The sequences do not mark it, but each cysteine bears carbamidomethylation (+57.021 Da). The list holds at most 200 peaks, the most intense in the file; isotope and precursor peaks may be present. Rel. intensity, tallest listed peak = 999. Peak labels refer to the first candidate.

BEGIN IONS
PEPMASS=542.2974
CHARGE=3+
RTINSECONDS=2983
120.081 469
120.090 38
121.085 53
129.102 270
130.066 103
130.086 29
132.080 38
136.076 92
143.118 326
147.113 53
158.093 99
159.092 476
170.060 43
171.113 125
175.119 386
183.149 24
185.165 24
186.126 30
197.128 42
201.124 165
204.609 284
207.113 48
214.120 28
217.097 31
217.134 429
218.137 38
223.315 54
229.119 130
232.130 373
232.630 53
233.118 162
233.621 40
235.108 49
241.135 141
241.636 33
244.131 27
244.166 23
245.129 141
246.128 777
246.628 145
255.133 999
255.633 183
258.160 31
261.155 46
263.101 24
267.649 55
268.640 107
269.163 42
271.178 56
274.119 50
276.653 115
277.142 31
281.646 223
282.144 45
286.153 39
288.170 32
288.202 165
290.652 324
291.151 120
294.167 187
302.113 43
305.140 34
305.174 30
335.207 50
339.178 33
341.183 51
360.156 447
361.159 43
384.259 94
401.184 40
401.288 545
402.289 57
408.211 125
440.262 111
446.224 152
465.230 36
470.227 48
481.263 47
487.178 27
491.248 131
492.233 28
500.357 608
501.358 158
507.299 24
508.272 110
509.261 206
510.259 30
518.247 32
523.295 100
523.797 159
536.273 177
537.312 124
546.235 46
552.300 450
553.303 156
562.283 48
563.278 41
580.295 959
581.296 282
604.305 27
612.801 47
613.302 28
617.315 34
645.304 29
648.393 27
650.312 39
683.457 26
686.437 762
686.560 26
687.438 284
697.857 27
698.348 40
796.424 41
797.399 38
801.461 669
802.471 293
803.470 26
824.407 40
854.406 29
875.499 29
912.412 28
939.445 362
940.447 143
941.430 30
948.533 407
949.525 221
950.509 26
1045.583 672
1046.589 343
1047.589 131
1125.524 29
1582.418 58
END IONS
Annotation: 120.08 is imm. F, 121.09 is imm. F+i, 158.09 is y1-NH3, 159.09 is imm. W, 175.12 is y1, 204.61 is b3^2, 217.13 is internal PF-CO, 218.14 is internal PF-CO+i, 235.11 is internal FD-CO, 245.13 is internal PF, 246.13 is b4-H2O^2, 246.63 is b4-H2O^2+i, 255.13 is b4^2, 255.63 is b4^2+i, 258.16 is internal WV-CO, 263.10 is internal FD, 271.18 is y2-NH3, 274.12 is internal DW-CO, 277.14 is b2-NH3, 281.65 is b5-H2O^2, 286.15 is internal WV, 288.20 is y2, 290.65 is b5^2, 291.15 is b5^2+i, 294.17 is b2, 302.11 is internal DW, 335.21 is y5-NH3^2, 339.18 is b6^2, 360.16 is internal PFD, 361.16 is internal PFD+i, 384.26 is y3-NH3, 401.18 is internal DWV, 401.29 is y3, 402.29 is y3+i, 408.21 is b3, 470.23 is b8^2, 481.26 is a4, 491.25 is b4-H2O, 492.23 is b4-NH3, 500.36 is y4, 501.36 is y4+i, 509.26 is b4, 523.30 is y8^2, 546.24 is internal PFDW, 552.30 is a5, 553.30 is a5+i, 562.28 is b5-H2O, 580.30 is b5, 581.30 is b5+i, 612.80 is b10^2, 613.30 is b10^2+i, 645.30 is internal PFDWV, 686.44 is y5, 687.44 is y5+i, 801.46 is y6, 802.47 is y6+i, 803.47 is y6+2i, 939.45 is b8, 940.45 is b8+i, 948.53 is y7, 1045.58 is y8, 1046.59 is y8+i, 1047.59 is y8+2i, 1125.52 is b9
Putative IDs: {"RHNTAPFDWVILR": "very high"}
PTMs: none | Molecular formula: C75H113N23O18 | Monoisotopic mass: 1623.8634 Da | Precursor mass error: +4.3 ppm | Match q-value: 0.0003 | Precursor neutral mass: 1623.870 Da

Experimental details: Organism(s): Verticillium dahliae JR2. Experimental condition: strain: JR2; material: mycelium; medium: simulated xylem medium (liquid); time: 2 days. Cleaved with trypsin. Instrument: Q Exactive HF (fragmentation by HCD).